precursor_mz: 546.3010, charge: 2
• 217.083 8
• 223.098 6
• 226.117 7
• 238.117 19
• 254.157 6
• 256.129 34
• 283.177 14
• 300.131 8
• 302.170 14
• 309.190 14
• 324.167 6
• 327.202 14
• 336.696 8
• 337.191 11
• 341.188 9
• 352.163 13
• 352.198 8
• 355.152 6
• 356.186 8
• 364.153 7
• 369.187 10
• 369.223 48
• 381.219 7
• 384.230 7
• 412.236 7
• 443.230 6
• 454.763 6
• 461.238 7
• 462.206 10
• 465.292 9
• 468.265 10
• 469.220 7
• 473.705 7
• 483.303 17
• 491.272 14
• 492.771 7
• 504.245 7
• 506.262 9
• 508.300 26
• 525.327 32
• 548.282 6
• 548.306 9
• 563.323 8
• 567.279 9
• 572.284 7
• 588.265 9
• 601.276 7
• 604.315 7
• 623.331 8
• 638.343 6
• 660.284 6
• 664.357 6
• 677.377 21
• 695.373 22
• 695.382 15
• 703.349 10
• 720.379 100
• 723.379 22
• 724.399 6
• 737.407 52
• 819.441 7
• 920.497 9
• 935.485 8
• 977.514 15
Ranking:
1. PGTVPDRPPR (80%)
2. other (20%)
Ion assignments:
238.117 → b3-H2O
256.129 → b3
337.191 → b4-H2O
352.198 → y3-NH3
369.187 → int PDR
369.223 → y3
508.300 → y4-NH3
525.327 → y4
567.279 → b6
623.331 → y5-NH3
695.382 → a7
720.379 → y6-NH3
723.379 → b7
737.407 → y6
819.441 → y7-NH3
920.497 → y8-NH3
977.514 → y9-NH3

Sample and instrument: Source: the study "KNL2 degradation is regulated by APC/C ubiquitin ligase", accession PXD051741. In terms of species, the sample is from Arabidopsis thaliana. The sample: extract: IgG bead affinity purification, in-gel tryptic digest. The proteins had been digested by trypsin. Instrument | maXis.